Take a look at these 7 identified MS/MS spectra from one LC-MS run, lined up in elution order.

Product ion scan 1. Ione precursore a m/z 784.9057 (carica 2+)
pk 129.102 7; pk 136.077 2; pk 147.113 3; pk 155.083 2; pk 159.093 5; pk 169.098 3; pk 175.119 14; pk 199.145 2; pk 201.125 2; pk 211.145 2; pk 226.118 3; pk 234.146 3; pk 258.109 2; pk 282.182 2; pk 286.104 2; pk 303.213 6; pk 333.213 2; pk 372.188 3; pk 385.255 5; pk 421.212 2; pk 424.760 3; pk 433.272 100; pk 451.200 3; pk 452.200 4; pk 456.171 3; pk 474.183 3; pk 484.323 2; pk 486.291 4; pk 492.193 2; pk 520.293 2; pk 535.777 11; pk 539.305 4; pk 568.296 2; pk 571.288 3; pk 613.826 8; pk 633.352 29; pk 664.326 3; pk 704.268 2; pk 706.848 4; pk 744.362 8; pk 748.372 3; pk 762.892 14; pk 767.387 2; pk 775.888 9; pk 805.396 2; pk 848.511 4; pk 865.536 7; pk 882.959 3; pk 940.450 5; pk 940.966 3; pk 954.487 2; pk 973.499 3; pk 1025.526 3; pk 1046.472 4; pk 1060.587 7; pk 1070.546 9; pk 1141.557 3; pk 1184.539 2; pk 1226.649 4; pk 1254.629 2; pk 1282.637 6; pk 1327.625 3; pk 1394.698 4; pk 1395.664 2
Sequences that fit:
#1 TSDSTPDPQRVPLR: 90%
Chemical formula: C65H109N21O24 | Share of listed intensity explained: 51% | Protein: Nuclear pore complex protein Nup98-Nup96 (NUP98, P52948) | Residues: 1768-1781 | Protein's organism: Homo sapiens | Measured neutral mass: 1567.797 Da | Order not fixed by the main ion series: T1-D3, S4-T5, P6-D7, P8-R10, P12-L13
Identified fragments:
pk 129.102 7 unassigned; pk 136.077 2 unassigned; pk 147.113 3 unassigned; pk 155.083 2 unassigned; pk 159.093 5 unassigned; pk 169.098 3 unassigned; pk 175.119 14 y1; pk 199.145 2 unassigned; pk 201.125 2 unassigned; pk 211.145 2 int PL; pk 226.118 3 int PQ; pk 234.146 3 unassigned; pk 258.109 2 unassigned; pk 282.182 2 unassigned; pk 286.104 2 b3-H2O; pk 303.213 6 unassigned; pk 333.213 2 unassigned; pk 372.188 3 unassigned; pk 385.255 5 y3; pk 421.212 2 unassigned; pk 424.760 3 y7-NH3++; pk 433.272 100 y7++; pk 451.200 3 unassigned; pk 452.200 4 unassigned; pk 456.171 3 unassigned; pk 474.183 3 b5-H2O; pk 484.323 2 y4; pk 486.291 4 unassigned; pk 492.193 2 b5; pk 520.293 2 unassigned; pk 535.777 11 unassigned; pk 539.305 4 y9++; pk 568.296 2 unassigned; pk 571.288 3 unassigned; pk 613.826 8 unassigned; pk 633.352 29 y11++; pk 664.326 3 unassigned; pk 704.268 2 b7; pk 706.848 4 unassigned; pk 744.362 8 unassigned; pk 748.372 3 unassigned; pk 762.892 14 unassigned; pk 767.387 2 unassigned; pk 775.888 9 unassigned; pk 805.396 2 unassigned; pk 848.511 4 y7-NH3; pk 865.536 7 y7; pk 882.959 3 unassigned; pk 940.450 5 unassigned; pk 940.966 3 unassigned; pk 954.487 2 unassigned; pk 973.499 3 unassigned; pk 1025.526 3 unassigned; pk 1046.472 4 unassigned; pk 1060.587 7 y9-NH3; pk 1070.546 9 unassigned; pk 1141.557 3 unassigned; pk 1184.539 2 unassigned; pk 1226.649 4 unassigned; pk 1254.629 2 unassigned; pk 1282.637 6 unassigned; pk 1327.625 3 unassigned; pk 1394.698 4 b13; pk 1395.664 2 unassigned
Probably co-isolated: RATASEQPLAQEPPASGGSPATTK, charge 3, m/z 784.73; its peaks: y1 147.113, b7 744.362, y11 973.499, y12 1070.546, b12 1282.637

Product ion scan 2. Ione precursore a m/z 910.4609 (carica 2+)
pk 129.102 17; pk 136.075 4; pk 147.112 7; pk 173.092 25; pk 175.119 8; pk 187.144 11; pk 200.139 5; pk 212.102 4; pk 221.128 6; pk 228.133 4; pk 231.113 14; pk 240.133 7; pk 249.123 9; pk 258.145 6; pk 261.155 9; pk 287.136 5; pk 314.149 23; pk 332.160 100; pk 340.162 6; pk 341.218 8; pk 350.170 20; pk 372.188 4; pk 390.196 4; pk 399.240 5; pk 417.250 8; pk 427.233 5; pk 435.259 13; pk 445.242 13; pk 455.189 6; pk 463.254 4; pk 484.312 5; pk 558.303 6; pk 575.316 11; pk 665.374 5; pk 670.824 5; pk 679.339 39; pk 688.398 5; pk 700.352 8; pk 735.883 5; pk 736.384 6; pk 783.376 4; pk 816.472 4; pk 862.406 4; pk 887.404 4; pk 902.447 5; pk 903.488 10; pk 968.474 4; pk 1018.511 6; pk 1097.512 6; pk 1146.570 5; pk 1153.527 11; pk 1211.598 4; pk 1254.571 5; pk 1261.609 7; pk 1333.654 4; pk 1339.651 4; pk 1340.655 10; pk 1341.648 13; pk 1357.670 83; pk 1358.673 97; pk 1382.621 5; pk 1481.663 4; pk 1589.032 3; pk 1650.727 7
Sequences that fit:
#1 FTTIPNQDSQLGKENK: 99%
Chemical formula: C78H126N22O28 | Share of listed intensity explained: 72% | Protein: DEP domain-containing protein 7 (DEPDC7, Q96QD5) | Residues: 134-149 | Protein's organism: Homo sapiens | Measured neutral mass: 1818.907 Da | Order not fixed by the main ion series: F1-T2, P5-N6, S9-Q10, G12-K13
Identified fragments:
pk 129.102 17 y1-H2O; pk 136.075 4 unassigned; pk 147.112 7 y1; pk 173.092 25 unassigned; pk 175.119 8 unassigned; pk 187.144 11 unassigned; pk 200.139 5 unassigned; pk 212.102 4 int PN; pk 221.128 6 a2; pk 228.133 4 unassigned; pk 231.113 14 b2-H2O; pk 240.133 7 int KE-H2O; pk 249.123 9 b2; pk 258.145 6 int KE; pk 261.155 9 y2; pk 287.136 5 unassigned; pk 314.149 23 unassigned; pk 332.160 100 b3-H2O; pk 340.162 6 int PNQ; pk 341.218 8 unassigned; pk 350.170 20 b3; pk 372.188 4 y3-H2O; pk 390.196 4 y3; pk 399.240 5 unassigned; pk 417.250 8 unassigned; pk 427.233 5 unassigned; pk 435.259 13 a4; pk 445.242 13 b4-H2O; pk 455.189 6 int PNQD; pk 463.254 4 b4; pk 484.312 5 unassigned; pk 558.303 6 unassigned; pk 575.316 11 y5; pk 665.374 5 unassigned; pk 670.824 5 y12-NH3++; pk 679.339 39 y12++; pk 688.398 5 y6; pk 700.352 8 unassigned; pk 735.883 5 y13++; pk 736.384 6 y13++ isotope; pk 783.376 4 unassigned; pk 816.472 4 unassigned; pk 862.406 4 unassigned; pk 887.404 4 unassigned; pk 902.447 5 unassigned; pk 903.488 10 y8; pk 968.474 4 unassigned; pk 1018.511 6 y9; pk 1097.512 6 unassigned; pk 1146.570 5 y10; pk 1153.527 11 unassigned; pk 1211.598 4 unassigned; pk 1254.571 5 unassigned; pk 1261.609 7 unassigned; pk 1333.654 4 unassigned; pk 1339.651 4 y12-H2O; pk 1340.655 10 y12-NH3; pk 1341.648 13 y12-NH3 isotope; pk 1357.670 83 y12; pk 1358.673 97 y12 isotope; pk 1382.621 5 unassigned; pk 1481.663 4 unassigned; pk 1589.032 3 unassigned; pk 1650.727 7 unassigned

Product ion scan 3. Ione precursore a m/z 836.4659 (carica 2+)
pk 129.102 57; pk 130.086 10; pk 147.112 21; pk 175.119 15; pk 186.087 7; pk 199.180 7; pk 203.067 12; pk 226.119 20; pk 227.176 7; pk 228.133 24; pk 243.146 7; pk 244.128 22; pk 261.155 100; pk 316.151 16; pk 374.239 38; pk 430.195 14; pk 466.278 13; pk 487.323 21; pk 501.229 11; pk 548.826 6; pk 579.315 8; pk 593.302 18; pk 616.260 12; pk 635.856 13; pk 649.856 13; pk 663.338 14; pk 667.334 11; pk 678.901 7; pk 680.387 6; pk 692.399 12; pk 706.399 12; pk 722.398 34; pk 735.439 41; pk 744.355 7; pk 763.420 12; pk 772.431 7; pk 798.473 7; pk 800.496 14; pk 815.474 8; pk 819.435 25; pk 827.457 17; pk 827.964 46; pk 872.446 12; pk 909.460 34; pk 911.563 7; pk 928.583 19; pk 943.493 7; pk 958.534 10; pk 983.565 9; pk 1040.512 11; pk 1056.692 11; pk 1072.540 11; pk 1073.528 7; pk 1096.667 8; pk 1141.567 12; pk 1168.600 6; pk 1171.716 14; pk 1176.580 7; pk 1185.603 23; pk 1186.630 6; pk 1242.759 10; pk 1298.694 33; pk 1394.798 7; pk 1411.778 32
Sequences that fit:
#1 SDLNADKKAEILINK: 99%
Chemical formula: C72H126N20O25 | Share of listed intensity explained: 71% | Protein: Microtubule-associated tumor suppressor 1 (MTUS1, Q9ULD2) | Residues: 559-573 | Protein's organism: Homo sapiens | Measured neutral mass: 1670.917 Da | Order not fixed by the main ion series: S1-D2
Identified fragments:
pk 129.102 57 y1-H2O; pk 130.086 10 y1-NH3; pk 147.112 21 y1; pk 175.119 15 unassigned; pk 186.087 7 int NA; pk 199.180 7 int IL-CO; pk 203.067 12 b2; pk 226.119 20 unassigned; pk 227.176 7 int IL; pk 228.133 24 int LN; pk 243.146 7 y2-H2O; pk 244.128 22 y2-NH3; pk 261.155 100 y2; pk 316.151 16 b3; pk 374.239 38 y3; pk 430.195 14 b4; pk 466.278 13 unassigned; pk 487.323 21 y4; pk 501.229 11 b5; pk 548.826 6 unassigned; pk 579.315 8 unassigned; pk 593.302 18 b11++; pk 616.260 12 b6; pk 635.856 13 unassigned; pk 649.856 13 b12++; pk 663.338 14 unassigned; pk 667.334 11 unassigned; pk 678.901 7 y12++; pk 680.387 6 unassigned; pk 692.399 12 unassigned; pk 706.399 12 b13++; pk 722.398 34 unassigned; pk 735.439 41 y13++; pk 744.355 7 b7; pk 763.420 12 b14++; pk 772.431 7 unassigned; pk 798.473 7 unassigned; pk 800.496 14 y7; pk 815.474 8 unassigned; pk 819.435 25 unassigned; pk 827.457 17 prec-H2O++; pk 827.964 46 prec-NH3++; pk 872.446 12 b8; pk 909.460 34 unassigned; pk 911.563 7 y8-NH3; pk 928.583 19 y8; pk 943.493 7 b9; pk 958.534 10 unassigned; pk 983.565 9 unassigned; pk 1040.512 11 unassigned; pk 1056.692 11 y9; pk 1072.540 11 b10; pk 1073.528 7 unassigned; pk 1096.667 8 unassigned; pk 1141.567 12 unassigned; pk 1168.600 6 b11-NH3; pk 1171.716 14 y10; pk 1176.580 7 unassigned; pk 1185.603 23 b11; pk 1186.630 6 unassigned; pk 1242.759 10 y11; pk 1298.694 33 b12; pk 1394.798 7 unassigned; pk 1411.778 32 b13

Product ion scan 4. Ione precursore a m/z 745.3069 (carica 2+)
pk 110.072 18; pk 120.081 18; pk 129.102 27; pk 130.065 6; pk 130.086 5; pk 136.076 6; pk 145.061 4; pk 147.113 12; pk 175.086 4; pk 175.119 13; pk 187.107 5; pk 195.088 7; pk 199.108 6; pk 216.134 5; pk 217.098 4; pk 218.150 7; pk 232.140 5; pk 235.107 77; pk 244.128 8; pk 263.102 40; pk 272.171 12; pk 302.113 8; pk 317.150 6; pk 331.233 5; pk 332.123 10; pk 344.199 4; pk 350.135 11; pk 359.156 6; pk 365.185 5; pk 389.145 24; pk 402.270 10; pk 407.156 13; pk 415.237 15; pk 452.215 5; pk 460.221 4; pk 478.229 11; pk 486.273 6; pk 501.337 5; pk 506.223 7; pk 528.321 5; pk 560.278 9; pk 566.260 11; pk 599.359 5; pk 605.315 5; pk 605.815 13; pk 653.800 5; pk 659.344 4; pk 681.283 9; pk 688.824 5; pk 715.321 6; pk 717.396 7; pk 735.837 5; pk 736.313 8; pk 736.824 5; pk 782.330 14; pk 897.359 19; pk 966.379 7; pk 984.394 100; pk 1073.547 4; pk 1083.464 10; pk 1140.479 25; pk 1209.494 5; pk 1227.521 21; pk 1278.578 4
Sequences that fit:
#1 DFSGVSDTDNSSMK: 99%
Chemical formula: C59H92N16O27S | Share of listed intensity explained: 69% | Protein: BLOC-2 complex member HPS5 (HPS5, Q9UPZ3) | Residues: 655-668 | Protein's organism: Homo sapiens | Measured neutral mass: 1488.599 Da | Order not fixed by the main ion series: D1-F2, S12-M13
Identified fragments:
pk 110.072 18 unassigned; pk 120.081 18 F immonium; pk 129.102 27 y1-H2O; pk 130.065 6 unassigned; pk 130.086 5 y1-NH3; pk 136.076 6 unassigned; pk 145.061 4 int SG; pk 147.113 12 y1; pk 175.086 4 unassigned; pk 175.119 13 unassigned; pk 187.107 5 int VS; pk 195.088 7 unassigned; pk 199.108 6 unassigned; pk 216.134 5 unassigned; pk 217.098 4 unassigned; pk 218.150 7 unassigned; pk 232.140 5 unassigned; pk 235.107 77 a2; pk 244.128 8 int SGV; pk 263.102 40 b2; pk 272.171 12 unassigned; pk 302.113 8 unassigned; pk 317.150 6 unassigned; pk 331.233 5 unassigned; pk 332.123 10 b3-H2O; pk 344.199 4 unassigned; pk 350.135 11 b3; pk 359.156 6 int GVSD; pk 365.185 5 y3; pk 389.145 24 b4-H2O; pk 402.270 10 unassigned; pk 407.156 13 b4; pk 415.237 15 unassigned; pk 452.215 5 y4; pk 460.221 4 unassigned; pk 478.229 11 a5; pk 486.273 6 unassigned; pk 501.337 5 unassigned; pk 506.223 7 b5; pk 528.321 5 unassigned; pk 560.278 9 unassigned; pk 566.260 11 y5; pk 599.359 5 unassigned; pk 605.315 5 unassigned; pk 605.815 13 unassigned; pk 653.800 5 unassigned; pk 659.344 4 unassigned; pk 681.283 9 y6; pk 688.824 5 unassigned; pk 715.321 6 unassigned; pk 717.396 7 unassigned; pk 735.837 5 unassigned; pk 736.313 8 prec-H2O++; pk 736.824 5 unassigned; pk 782.330 14 y7; pk 897.359 19 y8; pk 966.379 7 y9-H2O; pk 984.394 100 y9; pk 1073.547 4 unassigned; pk 1083.464 10 y10; pk 1140.479 25 y11; pk 1209.494 5 y12-H2O; pk 1227.521 21 y12; pk 1278.578 4 unassigned

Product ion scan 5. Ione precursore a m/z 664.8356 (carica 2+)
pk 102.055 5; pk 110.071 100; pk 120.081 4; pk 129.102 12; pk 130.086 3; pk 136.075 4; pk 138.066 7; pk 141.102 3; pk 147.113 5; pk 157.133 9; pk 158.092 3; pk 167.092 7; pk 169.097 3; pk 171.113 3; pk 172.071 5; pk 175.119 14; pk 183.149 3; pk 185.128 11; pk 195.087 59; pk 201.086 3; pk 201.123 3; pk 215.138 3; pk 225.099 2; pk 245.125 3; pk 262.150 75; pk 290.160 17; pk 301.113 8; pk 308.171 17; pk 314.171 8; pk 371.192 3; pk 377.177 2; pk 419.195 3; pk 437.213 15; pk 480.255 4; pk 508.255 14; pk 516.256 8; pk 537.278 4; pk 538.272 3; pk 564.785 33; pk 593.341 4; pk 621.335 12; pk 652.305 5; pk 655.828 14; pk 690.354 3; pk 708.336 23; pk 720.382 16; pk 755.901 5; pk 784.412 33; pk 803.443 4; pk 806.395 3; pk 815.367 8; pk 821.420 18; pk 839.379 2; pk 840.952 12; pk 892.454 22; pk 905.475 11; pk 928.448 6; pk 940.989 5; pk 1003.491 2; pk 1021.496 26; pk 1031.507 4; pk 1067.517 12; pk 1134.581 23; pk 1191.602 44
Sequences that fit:
#1 HGLEAISIMDSR: 99%
Chemical formula: C55H93N17O19S | Share of listed intensity explained: 72% | Protein: Valine--tRNA ligase (VARS1, P26640) | Residues: 607-618 | Protein's organism: Homo sapiens | Measured neutral mass: 1327.657 Da | Order not fixed by the main ion series: S7-M9
Identified fragments:
pk 102.055 5 E immonium; pk 110.071 100 H immonium; pk 120.081 4 unassigned; pk 129.102 12 unassigned; pk 130.086 3 unassigned; pk 136.075 4 unassigned; pk 138.066 7 unassigned; pk 141.102 3 unassigned; pk 147.113 5 unassigned; pk 157.133 9 int AI-CO; pk 158.092 3 y1-NH3; pk 167.092 7 a2; pk 169.097 3 unassigned; pk 171.113 3 int GL; pk 172.071 5 unassigned; pk 175.119 14 y1; pk 183.149 3 unassigned; pk 185.128 11 int AI; pk 195.087 59 b2; pk 201.086 3 int EA; pk 201.123 3 int IS; pk 215.138 3 unassigned; pk 225.099 2 unassigned; pk 245.125 3 y2-NH3; pk 262.150 75 y2; pk 290.160 17 b3-H2O; pk 301.113 8 unassigned; pk 308.171 17 b3; pk 314.171 8 int LEA; pk 371.192 3 int GLEA; pk 377.177 2 y3; pk 419.195 3 unassigned; pk 437.213 15 b4; pk 480.255 4 a5; pk 508.255 14 b5; pk 516.256 8 unassigned; pk 537.278 4 unassigned; pk 538.272 3 unassigned; pk 564.785 33 unassigned; pk 593.341 4 a6; pk 621.335 12 b6; pk 652.305 5 unassigned; pk 655.828 14 prec-H2O++; pk 690.354 3 b7-H2O; pk 708.336 23 y6; pk 720.382 16 unassigned; pk 755.901 5 unassigned; pk 784.412 33 unassigned; pk 803.443 4 b8-H2O; pk 806.395 3 unassigned; pk 815.367 8 unassigned; pk 821.420 18 y7; pk 839.379 2 unassigned; pk 840.952 12 unassigned; pk 892.454 22 y8; pk 905.475 11 unassigned; pk 928.448 6 unassigned; pk 940.989 5 unassigned; pk 1003.491 2 y9-H2O; pk 1021.496 26 y9; pk 1031.507 4 unassigned; pk 1067.517 12 b10; pk 1134.581 23 y10; pk 1191.602 44 y11

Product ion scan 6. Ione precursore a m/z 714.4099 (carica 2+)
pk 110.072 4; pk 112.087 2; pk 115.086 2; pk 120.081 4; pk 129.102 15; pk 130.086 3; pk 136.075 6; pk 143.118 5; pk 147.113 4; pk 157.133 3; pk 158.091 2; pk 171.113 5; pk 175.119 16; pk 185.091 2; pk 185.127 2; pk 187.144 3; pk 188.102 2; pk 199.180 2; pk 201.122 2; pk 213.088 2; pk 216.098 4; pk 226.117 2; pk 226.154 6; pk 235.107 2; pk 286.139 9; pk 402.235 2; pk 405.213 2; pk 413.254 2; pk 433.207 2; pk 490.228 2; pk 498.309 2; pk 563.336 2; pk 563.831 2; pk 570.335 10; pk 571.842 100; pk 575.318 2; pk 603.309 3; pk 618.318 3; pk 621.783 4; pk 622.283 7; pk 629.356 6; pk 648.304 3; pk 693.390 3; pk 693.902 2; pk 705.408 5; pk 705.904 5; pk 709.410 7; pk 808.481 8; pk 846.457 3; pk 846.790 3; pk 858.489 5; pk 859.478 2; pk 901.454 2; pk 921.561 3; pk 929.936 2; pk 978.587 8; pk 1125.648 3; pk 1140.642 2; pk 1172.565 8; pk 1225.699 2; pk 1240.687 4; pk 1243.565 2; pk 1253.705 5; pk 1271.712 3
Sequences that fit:
#1 VADFGLVRPLGGAR: 99%
Chemical formula: C64H106N20O17 | Share of listed intensity explained: 66% | Measured neutral mass: 1426.805 Da | Order not fixed by the main ion series: V1-A2, V7-R8, P9-G11, G12-A13
Identified fragments:
pk 110.072 4 unassigned; pk 112.087 2 R-NH3 immonium; pk 115.086 2 unassigned; pk 120.081 4 F immonium; pk 129.102 15 unassigned; pk 130.086 3 unassigned; pk 136.075 6 unassigned; pk 143.118 5 a2; pk 147.113 4 unassigned; pk 157.133 3 unassigned; pk 158.091 2 y1-NH3; pk 171.113 5 b2; pk 175.119 16 y1; pk 185.091 2 unassigned; pk 185.127 2 unassigned; pk 187.144 3 unassigned; pk 188.102 2 unassigned; pk 199.180 2 unassigned; pk 201.122 2 unassigned; pk 213.088 2 unassigned; pk 216.098 4 unassigned; pk 226.117 2 unassigned; pk 226.154 6 unassigned; pk 235.107 2 unassigned; pk 286.139 9 b3; pk 402.235 2 unassigned; pk 405.213 2 a4; pk 413.254 2 y8++; pk 433.207 2 b4; pk 490.228 2 b5; pk 498.309 2 y10++; pk 563.336 2 unassigned; pk 563.831 2 unassigned; pk 570.335 10 y6; pk 571.842 100 y11++; pk 575.318 2 a6; pk 603.309 3 b6; pk 618.318 3 unassigned; pk 621.783 4 unassigned; pk 622.283 7 unassigned; pk 629.356 6 y12++; pk 648.304 3 unassigned; pk 693.390 3 unassigned; pk 693.902 2 unassigned; pk 705.408 5 prec-H2O++; pk 705.904 5 prec-H2O++ isotope; pk 709.410 7 y7-NH3; pk 808.481 8 y8-NH3; pk 846.457 3 unassigned; pk 846.790 3 unassigned; pk 858.489 5 b8; pk 859.478 2 unassigned; pk 901.454 2 unassigned; pk 921.561 3 y9-NH3; pk 929.936 2 unassigned; pk 978.587 8 y10-NH3; pk 1125.648 3 b11; pk 1140.642 2 unassigned; pk 1172.565 8 unassigned; pk 1225.699 2 a13; pk 1240.687 4 y12-NH3; pk 1243.565 2 unassigned; pk 1253.705 5 b13; pk 1271.712 3 unassigned

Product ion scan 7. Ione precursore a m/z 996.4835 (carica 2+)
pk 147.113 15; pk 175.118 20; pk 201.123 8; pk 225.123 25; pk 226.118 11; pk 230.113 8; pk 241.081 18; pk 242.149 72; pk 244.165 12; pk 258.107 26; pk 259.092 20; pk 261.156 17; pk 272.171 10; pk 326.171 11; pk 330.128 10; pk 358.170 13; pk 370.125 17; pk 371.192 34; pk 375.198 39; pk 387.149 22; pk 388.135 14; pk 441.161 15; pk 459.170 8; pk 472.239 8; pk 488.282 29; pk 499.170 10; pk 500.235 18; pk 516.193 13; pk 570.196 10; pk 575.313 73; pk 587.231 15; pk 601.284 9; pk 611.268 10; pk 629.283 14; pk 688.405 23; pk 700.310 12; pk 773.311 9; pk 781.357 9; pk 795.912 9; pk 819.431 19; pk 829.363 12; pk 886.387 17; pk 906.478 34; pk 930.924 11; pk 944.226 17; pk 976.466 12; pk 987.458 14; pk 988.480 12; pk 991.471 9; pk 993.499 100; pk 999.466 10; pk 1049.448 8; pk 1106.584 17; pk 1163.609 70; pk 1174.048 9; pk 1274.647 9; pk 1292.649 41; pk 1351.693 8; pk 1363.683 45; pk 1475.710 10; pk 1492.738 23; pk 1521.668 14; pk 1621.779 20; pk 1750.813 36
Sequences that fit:
#1 IQEEEAEGISSMLSLNNK: 99%
Chemical formula: C82H138N22O33S | Share of listed intensity explained: 82% | Measured neutral mass: 1990.952 Da | Order not fixed by the main ion series: I1-Q2
Identified fragments:
pk 147.113 15 y1; pk 175.118 20 unassigned; pk 201.123 8 int IS; pk 225.123 25 b2-NH3; pk 226.118 11 unassigned; pk 230.113 8 int QE-CO; pk 241.081 18 int EE-H2O; pk 242.149 72 b2; pk 244.165 12 unassigned; pk 258.107 26 int QE; pk 259.092 20 int EE; pk 261.156 17 y2; pk 272.171 10 unassigned; pk 326.171 11 unassigned; pk 330.128 10 int EEA; pk 358.170 13 y3-NH3; pk 370.125 17 int EEE-H2O; pk 371.192 34 b3; pk 375.198 39 y3; pk 387.149 22 int QEE; pk 388.135 14 int EEE; pk 441.161 15 unassigned; pk 459.170 8 int EEEA; pk 472.239 8 a4; pk 488.282 29 y4; pk 499.170 10 unassigned; pk 500.235 18 b4; pk 516.193 13 int QEEE; pk 570.196 10 unassigned; pk 575.313 73 y5; pk 587.231 15 unassigned; pk 601.284 9 a5; pk 611.268 10 b5-H2O; pk 629.283 14 b5; pk 688.405 23 y6; pk 700.310 12 b6; pk 773.311 9 unassigned; pk 781.357 9 unassigned; pk 795.912 9 unassigned; pk 819.431 19 y7; pk 829.363 12 b7; pk 886.387 17 b8; pk 906.478 34 y8; pk 930.924 11 y17-H2O++; pk 944.226 17 unassigned; pk 976.466 12 y9-NH3; pk 987.458 14 unassigned; pk 988.480 12 unassigned; pk 991.471 9 unassigned; pk 993.499 100 y9; pk 999.466 10 b9; pk 1049.448 8 unassigned; pk 1106.584 17 y10; pk 1163.609 70 y11; pk 1174.048 9 unassigned; pk 1274.647 9 y12-H2O; pk 1292.649 41 y12; pk 1351.693 8 unassigned; pk 1363.683 45 y13; pk 1475.710 10 y14-NH3; pk 1492.738 23 y14; pk 1521.668 14 unassigned; pk 1621.779 20 y15; pk 1750.813 36 y16

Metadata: Species listed for the study: Homo sapiens and Mus musculus. The protein sample was treated with trypsin for digestion. Data acquired on Q Exactive.